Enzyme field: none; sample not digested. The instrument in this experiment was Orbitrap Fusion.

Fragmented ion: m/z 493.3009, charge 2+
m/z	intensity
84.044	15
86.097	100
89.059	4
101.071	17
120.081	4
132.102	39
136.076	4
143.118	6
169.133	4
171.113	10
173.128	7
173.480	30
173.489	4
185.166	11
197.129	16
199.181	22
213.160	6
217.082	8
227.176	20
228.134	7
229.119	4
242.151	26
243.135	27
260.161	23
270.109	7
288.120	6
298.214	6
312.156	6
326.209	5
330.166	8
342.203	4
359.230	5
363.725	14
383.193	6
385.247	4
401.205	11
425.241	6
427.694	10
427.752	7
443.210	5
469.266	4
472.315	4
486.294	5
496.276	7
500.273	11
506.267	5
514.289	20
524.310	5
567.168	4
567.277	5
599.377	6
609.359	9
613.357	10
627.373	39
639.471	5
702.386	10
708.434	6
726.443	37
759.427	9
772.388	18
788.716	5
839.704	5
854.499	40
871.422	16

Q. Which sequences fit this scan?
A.
  LLASELVQL, probability 98%

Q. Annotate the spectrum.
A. 84.044 is imm E-H2O | 86.097 is imm L/I | 101.071 is imm Q | 132.102 is y1+ | 185.166 is int LV-CO | 199.181 is a2+ | 213.160 is int LV | 217.082 is int SE | 227.176 is b2+ | 228.134 is int VQ | 242.151 is y2-H2O+ | 243.135 is y2-NH3+ | 260.161 is y2+ | 270.109 is int ASE-H2O | 288.120 is int ASE | 298.214 is b3+ | 312.156 is int SEL-H2O | 330.166 is int SEL | 342.203 is y3-NH3+ | 359.230 is y3+ | 385.247 is b4+ | 401.205 is int LASE | 472.315 is y4+ | 486.294 is a5+ | 496.276 is b5-H2O+ | 514.289 is b5+ | 599.377 is a6+ | 609.359 is b6-H2O+ | 627.373 is b6+ | 708.434 is b7-H2O+ | 726.443 is b7+ | 759.427 is y7+ | 854.499 is b8+

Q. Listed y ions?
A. y1, y2, y3, y4 and y7.

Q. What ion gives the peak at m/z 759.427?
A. The peak at m/z 759.427 is y7+: the last 7 residues (ASELVQL), charge 1+.